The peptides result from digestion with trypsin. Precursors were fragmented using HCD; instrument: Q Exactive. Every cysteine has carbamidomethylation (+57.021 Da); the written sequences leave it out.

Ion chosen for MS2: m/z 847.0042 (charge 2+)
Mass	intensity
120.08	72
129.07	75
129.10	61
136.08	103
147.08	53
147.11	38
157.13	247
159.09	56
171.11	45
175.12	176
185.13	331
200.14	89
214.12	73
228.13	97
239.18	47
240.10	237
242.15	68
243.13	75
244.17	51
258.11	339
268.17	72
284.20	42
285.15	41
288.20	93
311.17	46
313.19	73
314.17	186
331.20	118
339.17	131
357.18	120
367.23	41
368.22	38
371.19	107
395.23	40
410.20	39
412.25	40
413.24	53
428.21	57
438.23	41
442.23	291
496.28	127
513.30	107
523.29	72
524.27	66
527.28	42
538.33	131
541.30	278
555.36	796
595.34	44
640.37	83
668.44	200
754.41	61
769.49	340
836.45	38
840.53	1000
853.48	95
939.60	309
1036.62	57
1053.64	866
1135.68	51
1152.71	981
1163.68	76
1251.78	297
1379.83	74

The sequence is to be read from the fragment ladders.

The 2+ precursor at m/z 847.0042 corresponds to a neutral mass of 1691.994 Da.

Beginning at water plus a proton (19.018), read the y ions from the C-terminus:
y1 175.12: +156.10 = R
y2 288.20: +113.08 = L/I
y ion 555.36: +267.16 = a gap (residues unknown)
y ion 668.44: +113.08 = L/I
y ion 769.49: +101.05 = T
y ion 840.53: +71.04 = A
y ion 939.60: +99.07 = V
y ion 1053.64: +114.04 = N
y ion 1152.71: +99.07 = V
y ion 1251.78: +99.07 = V
y ion 1379.83: +128.05 = Q
The gap from the last y ion to the whole peptide (MH+) is 313.17, which corresponds to a gap (residues unknown)

b ladder, read from the N-terminal end, beginning with a proton (1.007):
b2 185.13: +184.12 = a gap that fits A + L/I (order open)
b3 314.17: +129.04 = E
b4 442.23: +128.06 = Q
b5 541.30: +99.07 = V
b6 640.37: +99.07 = V
b7 754.41: +114.04 = N
b8 853.48: +99.07 = V

So far the sequence reads [184.12 Da]EQVVNVATL[267.16 Da]LR, with masses in place of the unread parts. Read L as L or I.

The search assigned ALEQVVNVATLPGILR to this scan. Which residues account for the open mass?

- AL: calculated 184.121, observed 184.12
- PGI: calculated 267.158, observed 267.16
The whole peptide comes to 1691.993 Da, against 1691.994 measured.

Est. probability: 99%
Labelled peaks: 175.12 -> y1, 288.20 -> y2, 555.36 -> y5, 668.44 -> y6, 769.49 -> y7, 840.53 -> y8, 939.60 -> y9, 1053.64 -> y10, 1152.71 -> y11, 1251.78 -> y12, 1379.83 -> y13, 185.13 -> b2, 314.17 -> b3, 442.23 -> b4, 541.30 -> b5, 640.37 -> b6, 754.41 -> b7, 853.48 -> b8, 538.33 -> y5-NH3, 412.25 -> y8-NH3^2+, 1036.62 -> y10-NH3, 1135.68 -> y11-NH3, 523.29 -> b5-H2O, 524.27 -> b5-NH3, 836.45 -> b8-NH3, 157.13 -> a2, 513.30 -> a5, 171.11 -> int VA, 200.14 -> int QV-CO, 214.12 -> int VN, 228.13 -> int QV, 240.10 -> int EQ-H2O, 243.13 -> int LE, 258.11 -> int EQ, 268.17 -> int LPG, 284.20 -> int GIL, 285.15 -> int NVA, 313.19 -> int VVN, 339.17 -> int EQV-H2O, 357.18 -> int EQV, 371.19 -> int LEQ